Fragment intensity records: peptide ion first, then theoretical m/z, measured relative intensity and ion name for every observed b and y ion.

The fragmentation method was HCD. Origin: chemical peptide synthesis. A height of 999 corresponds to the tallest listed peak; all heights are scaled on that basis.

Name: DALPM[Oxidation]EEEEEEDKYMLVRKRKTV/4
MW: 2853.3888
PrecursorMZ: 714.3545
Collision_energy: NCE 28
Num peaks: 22
118.086 11 y_1
187.071 178 b_2
300.155 77 b_3
474.631 12 y_11(3+)
512.973 12 y_12(3+)
555.987 8 y_13(3+)
565.863 7 y_9(2+)
599.001 11 y_14(3+)
647.395 16 y_10(2+)
711.442 33 y_11(2+)
768.956 43 y_12(2+)
771.058 35 y_18(3+)
820.070 97 y_19(3+)
833.477 29 y_13(2+)
852.421 999 y_20(3+)
890.116 32 y_21(3+)
897.998 28 y_14(2+)
962.520 27 y_15(2+)
1027.041 24 y_16(2+)
1091.562 24 y_17(2+)
1156.083 54 y_18(2+)
1229.601 15 y_19(2+)

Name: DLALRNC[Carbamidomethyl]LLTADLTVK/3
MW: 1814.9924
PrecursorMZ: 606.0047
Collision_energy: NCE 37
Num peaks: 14
147.113 902 y_1
229.118 999 b_2
246.181 368 y_2
300.155 225 b_3
347.229 328 y_3
460.313 170 y_4
575.340 282 y_5
646.377 312 y_6
683.383 146 b_6
747.425 768 y_7
794.448 289 y_14(2+)
843.414 469 b_7
860.509 397 y_8
956.498 311 b_8

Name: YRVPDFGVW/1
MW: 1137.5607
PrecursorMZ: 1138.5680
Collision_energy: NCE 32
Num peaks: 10
205.097 42 y_1
304.166 45 y_2
320.172 213 b_2
419.240 123 b_3
631.320 999 b_5
720.335 191 y_6
778.388 44 b_6
819.404 81 y_7
835.410 56 b_7
934.478 94 b_8

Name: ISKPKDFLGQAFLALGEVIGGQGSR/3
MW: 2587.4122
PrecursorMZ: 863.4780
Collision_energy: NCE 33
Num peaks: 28
175.119 158 y_1
201.123 148 b_2
319.172 63 y_3
447.231 53 y_4
504.252 166 y_5
536.791 53 y_11(2+)
557.816 48 b_10(2+)
561.274 527 y_6
593.335 156 b_11(2+)
666.869 132 b_12(2+)
674.358 494 y_7
702.386 55 y_14(2+)
723.411 134 b_13(2+)
758.930 153 b_14(2+)
773.426 270 y_8
815.472 60 b_15(2+)
816.461 65 b_7
902.469 221 y_9
929.545 56 b_8
959.490 999 y_10
986.567 83 b_9
1072.575 444 y_11
1130.608 69 y_22(2+)
1143.612 436 y_12
1185.663 105 b_11
1256.696 119 y_13
1332.731 104 b_12
1403.764 81 y_14

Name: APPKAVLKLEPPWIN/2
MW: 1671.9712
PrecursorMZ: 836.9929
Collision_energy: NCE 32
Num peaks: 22
133.061 103 y_1
169.097 317 b_2
246.145 94 y_2
266.150 56 b_3
394.245 61 b_4
465.282 88 b_5
529.277 68 y_4
564.350 117 b_6
572.858 38 b_11(2+)
626.330 999 y_5
677.434 108 b_7
714.424 221 b_13(2+)
770.966 165 b_14(2+)
801.474 193 y_14(2+)
918.614 89 b_9
996.551 61 y_8
1047.656 333 b_10
1109.635 44 y_9
1144.709 27 b_11
1279.741 32 y_11
1407.836 32 y_12
1504.889 112 y_13

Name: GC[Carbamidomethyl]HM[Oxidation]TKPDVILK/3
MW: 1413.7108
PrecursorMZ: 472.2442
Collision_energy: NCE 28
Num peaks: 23
147.113 628 y_1
218.059 288 b_2
260.197 308 y_2
342.718 649 y_6(2+)
355.118 176 b_3
366.152 337 b_6(2+)
373.281 53 y_3
406.766 43 y_7(2+)
414.678 40 b_7(2+)
457.289 49 y_8(2+)
502.154 139 b_4
521.726 539 b_9(2+)
530.807 255 y_9(2+)
578.268 679 b_10(2+)
587.376 102 y_5
599.337 999 y_10(2+)
603.201 271 b_5
634.810 169 b_11(2+)
684.429 851 y_6
731.296 110 b_6
913.572 40 y_8
1042.444 47 b_9
1155.529 43 b_10

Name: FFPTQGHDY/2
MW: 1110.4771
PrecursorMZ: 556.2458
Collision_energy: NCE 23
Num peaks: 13
182.081 49 y_1
295.144 256 b_2
297.108 9 y_2
392.197 5 b_3
409.177 999 y_7(2+)
434.167 7 y_3
482.712 54 y_8(2+)
491.188 19 y_4
619.247 25 y_5
720.295 39 y_6
815.383 5 b_7
817.348 873 y_7
964.416 11 y_8

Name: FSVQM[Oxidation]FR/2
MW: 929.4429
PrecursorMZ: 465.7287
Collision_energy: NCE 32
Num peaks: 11
175.119 140 y_1
235.108 448 b_2
299.144 63 y_4(2+)
322.187 183 y_2
334.176 8 b_3
348.679 100 y_5(2+)
392.195 15 y_6(2+)
469.223 328 y_3
597.281 999 y_4
696.350 698 y_5
783.382 699 y_6

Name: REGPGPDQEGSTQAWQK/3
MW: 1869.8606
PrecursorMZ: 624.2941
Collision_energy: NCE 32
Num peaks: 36
147.113 145 y_1
275.171 144 y_2
286.151 147 b_2
297.653 46 b_6(2+)
343.172 182 b_3
355.167 204 b_7(2+)
381.201 35 y_6(2+)
419.196 91 b_8(2+)
424.717 10 y_7(2+)
440.225 41 b_4
461.251 221 y_3
483.717 202 b_9(2+)
497.247 999 b_5
512.228 58 b_10(2+)
532.288 272 y_4
555.744 34 b_11(2+)
594.299 12 b_6
606.268 29 b_12(2+)
660.346 156 y_5
670.297 37 b_13(2+)
687.818 45 y_12(2+)
705.816 54 b_14(2+)
709.326 596 b_7
761.394 212 y_6
798.856 19 b_15(2+)
837.385 299 b_8
848.426 181 y_7
905.448 646 y_8
966.428 114 b_9
1023.449 67 b_10
1034.490 203 y_9
1110.481 33 b_11
1162.549 22 y_10
1211.529 9 b_12
1277.576 10 y_11
1410.624 7 b_14